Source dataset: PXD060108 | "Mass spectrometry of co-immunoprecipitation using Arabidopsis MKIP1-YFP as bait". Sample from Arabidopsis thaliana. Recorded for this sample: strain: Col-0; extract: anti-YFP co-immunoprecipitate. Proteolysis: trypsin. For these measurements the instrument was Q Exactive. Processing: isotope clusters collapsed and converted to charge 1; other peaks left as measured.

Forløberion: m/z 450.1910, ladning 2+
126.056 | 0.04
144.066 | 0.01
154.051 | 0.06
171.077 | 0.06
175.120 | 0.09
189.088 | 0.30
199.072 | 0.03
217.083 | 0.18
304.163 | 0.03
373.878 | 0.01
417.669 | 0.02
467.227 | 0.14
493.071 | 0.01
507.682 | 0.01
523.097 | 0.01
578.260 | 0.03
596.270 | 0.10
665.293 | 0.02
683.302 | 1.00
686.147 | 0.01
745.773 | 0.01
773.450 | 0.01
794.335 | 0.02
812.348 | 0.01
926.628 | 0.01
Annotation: y1 = 175.120, a2 = 189.088, b2-H2O = 199.072, b2 = 217.083, y2 = 304.163, y3 = 467.227, y4-H2O = 578.260, y4 = 596.270, y5-H2O = 665.293, y5 = 683.302, y6-H2O = 794.335, y6 = 812.348
Call: SESEYER
P(correct): 99%
Formula: C36H54N10O17 | Calculated monoisotopic mass: 898.3668 Da | Precursor error: +0.7 ppm | Share of listed intensity explained: 87% | Backbone bonds with an ion: 6 of 6 | Measured neutral mass: 898.367 Da